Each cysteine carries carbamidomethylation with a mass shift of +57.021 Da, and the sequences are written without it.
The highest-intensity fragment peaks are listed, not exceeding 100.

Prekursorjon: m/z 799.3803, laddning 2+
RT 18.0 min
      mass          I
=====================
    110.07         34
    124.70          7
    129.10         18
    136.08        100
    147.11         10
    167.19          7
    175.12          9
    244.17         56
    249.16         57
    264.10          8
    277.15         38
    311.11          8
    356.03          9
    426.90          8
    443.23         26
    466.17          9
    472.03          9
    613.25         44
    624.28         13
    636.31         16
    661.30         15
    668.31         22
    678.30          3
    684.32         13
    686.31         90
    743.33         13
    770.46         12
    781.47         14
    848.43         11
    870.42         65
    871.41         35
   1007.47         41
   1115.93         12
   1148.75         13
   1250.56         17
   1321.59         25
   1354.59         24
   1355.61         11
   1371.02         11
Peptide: IYAGADHPHGAQNPK with a sodium ion in place of a proton (+21.982 Da) (unlocalised)
ID confidence: low
Precursor neutral mass: 1596.746 Da
Peak identities: {"147.11": "y1 +K", "244.17": "y2 +P", "848.43": "y8", "1250.56": "y12", "1321.59": "y13 +A", "661.30": "y13^2+", "277.15": "b2 +IY", "613.25": "b6", "1354.59": "b13", "129.10": "y1-18", "249.16": "a2", "110.07": "imm(H)", "136.08": "imm(Y)"}

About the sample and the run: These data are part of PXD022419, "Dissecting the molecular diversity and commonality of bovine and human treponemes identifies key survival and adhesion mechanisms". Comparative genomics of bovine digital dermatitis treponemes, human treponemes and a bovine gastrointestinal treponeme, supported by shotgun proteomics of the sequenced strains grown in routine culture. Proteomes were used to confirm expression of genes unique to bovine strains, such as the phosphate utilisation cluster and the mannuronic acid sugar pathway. Conditions of this sample: material: cell pellet. Peptides were generated by digestion with trypsin. Instrument: Q Exactive.